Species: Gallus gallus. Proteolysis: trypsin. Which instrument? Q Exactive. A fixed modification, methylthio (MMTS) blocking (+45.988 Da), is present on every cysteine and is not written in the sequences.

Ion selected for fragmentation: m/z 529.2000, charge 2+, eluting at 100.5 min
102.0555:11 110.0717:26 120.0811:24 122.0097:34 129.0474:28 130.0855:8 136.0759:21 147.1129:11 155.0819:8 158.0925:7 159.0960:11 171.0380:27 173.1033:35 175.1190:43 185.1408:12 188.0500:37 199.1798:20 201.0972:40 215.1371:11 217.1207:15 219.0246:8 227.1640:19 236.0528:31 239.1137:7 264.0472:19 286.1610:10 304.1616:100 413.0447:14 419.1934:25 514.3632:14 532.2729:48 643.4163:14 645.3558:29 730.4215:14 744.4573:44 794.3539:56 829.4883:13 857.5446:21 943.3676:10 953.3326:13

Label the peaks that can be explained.
- 175.1190: y1 +R
- 304.1616: y2 +E
- 419.1934: y3 +D
- 532.2729: y4 +L
- 645.3558: y5 +I
- 794.3539: y6 +C
- 264.0472: b2 +NC
- 413.0447: b3 +C
- 158.0925: y1-17
- 236.0528: a2
- 102.0555: Imm-E

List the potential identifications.
NCCILDER [0.99]

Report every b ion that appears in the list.
b2 and b3.

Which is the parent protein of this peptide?
Fibrinogen gamma chain (O93568), residues 33 to 40.

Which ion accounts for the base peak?
m/z 304.1616 is identified as y2, representing the last 2 residues (ER), charge 1+.